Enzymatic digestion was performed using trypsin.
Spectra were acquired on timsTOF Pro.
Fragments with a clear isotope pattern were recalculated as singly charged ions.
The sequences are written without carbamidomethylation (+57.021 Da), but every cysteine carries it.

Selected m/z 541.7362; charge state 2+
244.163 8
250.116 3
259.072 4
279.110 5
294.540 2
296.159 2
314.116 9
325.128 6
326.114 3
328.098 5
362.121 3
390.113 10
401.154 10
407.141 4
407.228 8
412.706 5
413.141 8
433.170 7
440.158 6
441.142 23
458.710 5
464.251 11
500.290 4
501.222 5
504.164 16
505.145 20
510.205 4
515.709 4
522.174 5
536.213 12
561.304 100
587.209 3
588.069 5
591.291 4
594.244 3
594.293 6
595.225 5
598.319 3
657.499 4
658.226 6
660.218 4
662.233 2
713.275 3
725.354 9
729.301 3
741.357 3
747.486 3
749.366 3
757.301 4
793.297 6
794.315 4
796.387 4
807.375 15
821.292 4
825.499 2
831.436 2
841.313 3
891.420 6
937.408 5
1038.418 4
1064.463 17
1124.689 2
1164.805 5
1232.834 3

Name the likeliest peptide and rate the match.
QM(+15.99)MDPGYPK 98%

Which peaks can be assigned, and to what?
y2 244.163, y3 407.228, y4 464.251, y5 561.304, y7 807.375, b3 407.141, b4 522.174, b2-17 259.072, b3-17 390.113, b4-18 504.164, b4-17 505.145, b6-18 658.226, b7-18 821.292, internal-DPGY 433.170

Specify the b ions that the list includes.
b3 and b4.

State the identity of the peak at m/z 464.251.
m/z: 464.251 | Ion: y4 | Description: the last 4 residues (GYPK), charge 1+